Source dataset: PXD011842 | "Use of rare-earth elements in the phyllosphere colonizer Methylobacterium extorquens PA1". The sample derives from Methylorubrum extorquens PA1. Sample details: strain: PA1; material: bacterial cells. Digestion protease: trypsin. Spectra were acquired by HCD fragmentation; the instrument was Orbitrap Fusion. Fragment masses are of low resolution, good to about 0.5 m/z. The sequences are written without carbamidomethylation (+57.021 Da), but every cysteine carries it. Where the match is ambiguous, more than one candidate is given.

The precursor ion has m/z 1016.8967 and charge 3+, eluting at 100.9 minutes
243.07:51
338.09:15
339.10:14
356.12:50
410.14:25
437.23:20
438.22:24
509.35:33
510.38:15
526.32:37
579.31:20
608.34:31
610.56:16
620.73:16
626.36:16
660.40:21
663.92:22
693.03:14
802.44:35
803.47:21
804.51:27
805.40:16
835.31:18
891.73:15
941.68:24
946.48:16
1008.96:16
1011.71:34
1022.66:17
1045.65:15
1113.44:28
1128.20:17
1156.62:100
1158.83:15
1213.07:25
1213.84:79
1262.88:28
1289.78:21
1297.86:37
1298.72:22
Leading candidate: QNLVAVLSNGTAVLGLGDIGPLASKPVMEGK, very likely
Calculated mass: 3047.6689 Da | Error: -0.2 ppm | Explained intensity: 60% | Measured neutral mass: 3047.668 Da
Peak labels:
y11	1156.62
y12	1213.84
b2	243.07
b3	356.12
y27++	1297.86
b5	526.32
b5-NH3	509.35
b6-NH3	608.34
b17++	804.51
y25++	1213.07
b4-NH3 or y8++	438.22
y13++	663.92
y6	660.40
b4-H2O	437.23
y11++	579.31
y17++	835.31
y9	946.48
y18++	891.73
b3-H2O	338.09